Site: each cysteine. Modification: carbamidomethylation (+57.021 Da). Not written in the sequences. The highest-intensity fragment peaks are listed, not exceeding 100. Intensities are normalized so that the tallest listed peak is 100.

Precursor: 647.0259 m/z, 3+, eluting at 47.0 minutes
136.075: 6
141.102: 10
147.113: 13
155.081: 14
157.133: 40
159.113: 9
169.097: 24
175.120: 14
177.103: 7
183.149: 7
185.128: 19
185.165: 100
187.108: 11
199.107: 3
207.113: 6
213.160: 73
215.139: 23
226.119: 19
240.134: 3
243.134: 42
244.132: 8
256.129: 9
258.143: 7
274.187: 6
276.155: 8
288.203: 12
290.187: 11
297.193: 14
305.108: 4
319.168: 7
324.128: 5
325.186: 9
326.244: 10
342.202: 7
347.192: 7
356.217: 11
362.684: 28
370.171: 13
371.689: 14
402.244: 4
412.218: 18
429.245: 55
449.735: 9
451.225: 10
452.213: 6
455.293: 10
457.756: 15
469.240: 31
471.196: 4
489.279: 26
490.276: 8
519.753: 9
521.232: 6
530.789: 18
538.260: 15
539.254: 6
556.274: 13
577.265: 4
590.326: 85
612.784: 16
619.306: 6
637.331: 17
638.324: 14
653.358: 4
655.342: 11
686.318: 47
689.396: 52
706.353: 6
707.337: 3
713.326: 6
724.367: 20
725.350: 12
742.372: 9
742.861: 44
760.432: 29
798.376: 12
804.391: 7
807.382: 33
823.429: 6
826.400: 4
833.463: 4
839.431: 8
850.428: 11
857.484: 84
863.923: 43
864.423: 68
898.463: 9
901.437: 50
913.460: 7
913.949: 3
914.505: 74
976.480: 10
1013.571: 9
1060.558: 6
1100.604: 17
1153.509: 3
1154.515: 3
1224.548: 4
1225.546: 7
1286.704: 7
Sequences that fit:
1. ALPTGNVSVSVGPAVTSQVR - 99%
Precursor mass error: +1.3 ppm | Explained intensity: 36% | Protein match: Cytochrome b-c1 complex subunit Rieske, mitochondrial (PSYICH_LOCUS13911, A0A9P0DAI0) | Residues: 52-71 | Neutral mass: 1938.056 Da | Order not shown by the fragments: A1-L2, P3-V7, S8-V9
Fragment annotation: a2 157.133, y1 175.120, b2 185.128, GPA internal 226.119, PTG internal 256.129, y2 274.187, VGPA internal 325.186, PTGN internal 370.171, y3 402.244, y8^2 429.245, y9^2 457.756, PTGNV internal 469.240, y4 489.279, PTGNVS internal 556.274, y5 590.326, b7 653.358, y6 689.396, y7 760.432, y8 857.484, y9 914.505, y10 1013.571, y11 1100.604, y13 1286.704
Likely co-fragmented peptide: LVIEIFADHPGQSGGAAEK, 3+, precursor 647.00. Ions: y1 147.113, b2 213.160, y2 276.155, b3 326.244, y3 347.192, y7 619.306, y10 901.437

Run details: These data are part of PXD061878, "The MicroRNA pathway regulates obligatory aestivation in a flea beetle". Species sampled: Psylliodes chrysocephalus. Sample details: material: whole body, adult females (pool of 4). The proteins had been digested by trypsin. MS instrument: Q Exactive | fragmentation: HCD.